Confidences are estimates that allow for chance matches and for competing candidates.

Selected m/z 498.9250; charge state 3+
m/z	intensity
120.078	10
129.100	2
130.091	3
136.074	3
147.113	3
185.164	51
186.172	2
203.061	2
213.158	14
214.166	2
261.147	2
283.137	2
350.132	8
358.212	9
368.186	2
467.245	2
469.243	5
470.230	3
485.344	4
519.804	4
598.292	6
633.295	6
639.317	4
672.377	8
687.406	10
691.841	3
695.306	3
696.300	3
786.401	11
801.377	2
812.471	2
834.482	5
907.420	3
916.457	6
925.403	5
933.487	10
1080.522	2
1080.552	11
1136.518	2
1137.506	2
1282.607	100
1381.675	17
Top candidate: LVSDFFNGKEPNK (high)
Mods: none | Share of listed intensity explained: 77% | Bonds covered: 9 of 12 | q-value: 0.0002 | Measured neutral mass: 1493.753 Da | Order not shown by the fragments: G8-E10, P11-N12
Peak identities: immonium F = 120.08; y1 = 147.11; a2 = 185.16; b2 = 213.16; y3 = 358.21; y8++ = 467.25; y4-H2O = 469.24; y4-NH3 = 470.23; y10++ = 598.29; y11-NH3++ = 633.30; y6 = 672.38; y7 = 786.40; y8-NH3 = 916.46; y8 = 933.49; y9 = 1080.55; y11 = 1282.61; y12 = 1381.68

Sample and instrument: Sample conditions: organism: Schwanniomyces etchellsii; strain: CECT 11406; material: yeast cells. Proteins were digested with trypsin. Recorded on TripleTOF 6600+.